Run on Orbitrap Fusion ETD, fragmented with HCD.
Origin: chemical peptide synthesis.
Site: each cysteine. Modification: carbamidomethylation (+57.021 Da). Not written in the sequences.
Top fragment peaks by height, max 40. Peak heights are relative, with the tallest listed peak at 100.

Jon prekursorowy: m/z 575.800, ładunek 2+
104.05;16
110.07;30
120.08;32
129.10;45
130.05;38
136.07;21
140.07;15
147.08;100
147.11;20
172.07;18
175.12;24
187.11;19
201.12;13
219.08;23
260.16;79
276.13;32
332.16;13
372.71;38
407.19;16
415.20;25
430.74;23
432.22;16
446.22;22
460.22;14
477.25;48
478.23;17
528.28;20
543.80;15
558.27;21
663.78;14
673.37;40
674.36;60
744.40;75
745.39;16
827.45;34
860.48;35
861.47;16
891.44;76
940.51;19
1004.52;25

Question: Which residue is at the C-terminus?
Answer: It is glutamine (Q).

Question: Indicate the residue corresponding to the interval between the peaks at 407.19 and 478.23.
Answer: Subtraction gives 71.04, which matches the residue mass of alanine (A) (71.04).

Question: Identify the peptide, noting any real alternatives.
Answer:
* KNYAPVAM(ox)LQ [almost certain, 99%]

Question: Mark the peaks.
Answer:
y_1: 147.08
y_2: 260.16
b_8: 891.44
b_7: 744.40
y_6: 674.36
b_4: 477.25
b_6: 673.37
b_7^2: 372.71
y_1-NH3: 130.05
b_8-CH4SO: 827.45
b_9: 1004.52
internal-PVAM(ox): 415.20
internal-AM(ox): 219.08
b_8^2: 446.22
immonium Y: 136.07
internal-PVAM(ox)L: 528.28
b_9-CH4SO: 940.51
y_4: 478.23
immonium M: 104.05
y_7: 745.39
y_3: 407.19
precursor-CH4SO^2: 543.80
b_4-NH3: 460.22
internal-YAP: 332.16

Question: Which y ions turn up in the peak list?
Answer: y1, y2, y3, y4, y6 and y7.